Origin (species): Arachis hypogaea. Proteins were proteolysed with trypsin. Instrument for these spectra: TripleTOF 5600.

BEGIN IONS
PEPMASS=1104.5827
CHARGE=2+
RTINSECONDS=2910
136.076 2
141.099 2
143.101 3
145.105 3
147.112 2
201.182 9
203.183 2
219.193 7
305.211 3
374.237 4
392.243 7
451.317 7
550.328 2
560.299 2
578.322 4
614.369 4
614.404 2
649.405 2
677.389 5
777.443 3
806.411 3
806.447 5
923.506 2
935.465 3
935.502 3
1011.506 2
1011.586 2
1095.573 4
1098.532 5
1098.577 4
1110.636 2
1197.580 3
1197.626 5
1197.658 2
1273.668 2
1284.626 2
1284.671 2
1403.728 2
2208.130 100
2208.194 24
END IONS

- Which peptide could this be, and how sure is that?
  (itraq8)-SWVEEYVSFYYK(itraq8)
Match probability: 0.99
Could also be: none close

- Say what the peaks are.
  451.317 -> y1 | 777.443 -> y3 | 1273.668 -> y7 | 392.243 -> b1 | 578.322 -> b2 | 677.389 -> b3 | 806.447 -> b4 | 935.465 -> b5 | 1098.532 -> b6 | 1197.626 -> b7 | 1284.626 -> b8 | 550.328 -> a2 | 649.405 -> a3 | 1095.573 -> precursor-H2O 2+ | 2208.130 -> precursor | 136.076 -> imm Y | 305.211 -> cleaved tag